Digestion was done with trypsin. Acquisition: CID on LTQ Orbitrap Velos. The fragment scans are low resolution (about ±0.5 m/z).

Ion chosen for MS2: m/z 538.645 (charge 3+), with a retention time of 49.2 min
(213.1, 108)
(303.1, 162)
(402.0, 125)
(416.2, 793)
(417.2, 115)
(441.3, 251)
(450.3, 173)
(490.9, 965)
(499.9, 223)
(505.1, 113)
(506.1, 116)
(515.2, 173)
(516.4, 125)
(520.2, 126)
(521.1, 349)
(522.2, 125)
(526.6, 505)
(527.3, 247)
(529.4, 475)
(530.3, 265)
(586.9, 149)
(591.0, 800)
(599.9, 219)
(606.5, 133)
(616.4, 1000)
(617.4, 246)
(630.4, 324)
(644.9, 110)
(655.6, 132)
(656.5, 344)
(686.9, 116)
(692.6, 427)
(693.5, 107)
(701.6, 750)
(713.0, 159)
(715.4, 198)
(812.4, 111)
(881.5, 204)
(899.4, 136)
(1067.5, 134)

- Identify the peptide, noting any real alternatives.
  LVIETGQASVSIIQR
How sure: 99%

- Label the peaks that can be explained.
  213.1 is b2, 303.1 is y2, 402.0 is y7 2+, 416.2 is y3, 417.2 is y3 isotope, 441.3 is b9-H2O 2+, 450.3 is b9 2+, 490.9 is b10-H2O 2+, 499.9 is b10 2+, 529.4 is y4, 591.0 is b12-H2O 2+, 599.9 is b12 2+, 616.4 is y5, 617.4 is y5 isotope, 644.9 is y12 2+, 656.5 is b13 2+, 692.6 is y13-H2O 2+, 701.6 is y13 2+, 715.4 is y6, 812.4 is b8, 881.5 is b9-H2O, 899.4 is b9, 1067.5 is b11-H2O